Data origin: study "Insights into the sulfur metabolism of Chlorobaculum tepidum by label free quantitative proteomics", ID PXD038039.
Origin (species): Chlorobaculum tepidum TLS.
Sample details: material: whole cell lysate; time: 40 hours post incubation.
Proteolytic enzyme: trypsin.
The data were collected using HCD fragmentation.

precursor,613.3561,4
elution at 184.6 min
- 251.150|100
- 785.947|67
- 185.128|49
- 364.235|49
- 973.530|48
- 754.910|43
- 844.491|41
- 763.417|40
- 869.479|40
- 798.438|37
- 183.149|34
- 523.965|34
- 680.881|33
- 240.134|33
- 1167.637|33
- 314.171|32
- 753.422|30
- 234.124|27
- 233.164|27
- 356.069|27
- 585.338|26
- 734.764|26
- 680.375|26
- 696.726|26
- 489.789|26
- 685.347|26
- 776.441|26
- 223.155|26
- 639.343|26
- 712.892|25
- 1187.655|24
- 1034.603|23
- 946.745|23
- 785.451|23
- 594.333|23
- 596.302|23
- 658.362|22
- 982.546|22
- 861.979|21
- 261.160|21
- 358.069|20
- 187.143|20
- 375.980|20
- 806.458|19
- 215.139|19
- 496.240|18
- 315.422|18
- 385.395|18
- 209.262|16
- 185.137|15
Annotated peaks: 844.491 [y7+] | 973.530 [y8+] | 1187.655 [y10+] | 594.333 [y10++] | 680.375 [y12++] | 785.451 [y14++] | 523.965 [y14+++] | 251.150 [b2+] | 364.235 [b3+] | 753.422 [b6+] | 489.789 [b8++] | 585.338 [y10-H2O++] | 776.441 [y14-H2O++] | 223.155 [a2+] | 680.881 [y12++ isotope]
Hits:
* LHLFIEKPITATLEEADKLIR (prob. 90%)
Mods: none
Molecular formula: C113H188N28O32
Error: +0.3 ppm
Share of listed intensity explained: 36%
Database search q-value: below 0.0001
Protein match: Oxidoreductase, Gfo/Idh/MocA family (CT0991, Q8KDQ4)
Species: Chlorobaculum tepidum
Measured neutral mass: 2449.395 Da
Order taken from the database: L1-H2, F4-E6, T10-A11, T12-L13, E15-R21